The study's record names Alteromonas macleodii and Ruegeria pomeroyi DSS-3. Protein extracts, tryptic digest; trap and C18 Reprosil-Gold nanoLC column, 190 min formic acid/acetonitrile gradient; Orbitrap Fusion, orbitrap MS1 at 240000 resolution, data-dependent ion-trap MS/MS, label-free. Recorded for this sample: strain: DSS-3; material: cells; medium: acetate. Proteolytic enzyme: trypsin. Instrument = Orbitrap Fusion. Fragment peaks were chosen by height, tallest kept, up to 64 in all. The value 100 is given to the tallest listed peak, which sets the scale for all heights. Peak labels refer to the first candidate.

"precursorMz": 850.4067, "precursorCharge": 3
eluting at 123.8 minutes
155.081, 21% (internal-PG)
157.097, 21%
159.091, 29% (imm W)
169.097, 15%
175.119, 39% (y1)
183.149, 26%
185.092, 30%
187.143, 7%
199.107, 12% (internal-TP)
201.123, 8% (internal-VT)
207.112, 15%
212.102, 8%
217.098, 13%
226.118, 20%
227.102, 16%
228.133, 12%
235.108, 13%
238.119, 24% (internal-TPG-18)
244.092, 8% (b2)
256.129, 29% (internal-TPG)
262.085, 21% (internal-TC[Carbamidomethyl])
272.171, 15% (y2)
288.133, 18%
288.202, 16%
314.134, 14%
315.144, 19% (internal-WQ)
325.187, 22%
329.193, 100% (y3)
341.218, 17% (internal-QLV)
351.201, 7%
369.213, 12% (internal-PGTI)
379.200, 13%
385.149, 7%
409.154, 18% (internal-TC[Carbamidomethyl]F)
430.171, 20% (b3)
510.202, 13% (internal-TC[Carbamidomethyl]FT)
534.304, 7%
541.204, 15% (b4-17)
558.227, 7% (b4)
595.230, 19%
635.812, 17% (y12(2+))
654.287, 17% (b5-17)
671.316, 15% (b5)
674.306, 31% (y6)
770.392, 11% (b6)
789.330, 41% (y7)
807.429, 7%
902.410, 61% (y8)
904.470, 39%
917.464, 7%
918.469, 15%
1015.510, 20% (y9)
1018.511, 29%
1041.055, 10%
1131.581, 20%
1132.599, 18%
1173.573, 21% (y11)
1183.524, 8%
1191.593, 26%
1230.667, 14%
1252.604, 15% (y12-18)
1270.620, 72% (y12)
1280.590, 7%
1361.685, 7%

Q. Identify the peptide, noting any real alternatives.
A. QDWQLVTC[Carbamidomethyl]FTPGTIIDTEDGPR 0.99

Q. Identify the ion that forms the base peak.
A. Assignment for m/z 329.193: y3, i.e. the last 3 residues (GPR), charge 1+.

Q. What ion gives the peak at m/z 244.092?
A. Ion: b2. m/z: 244.092. Corresponds to the first 2 residues (QD), charge 1+.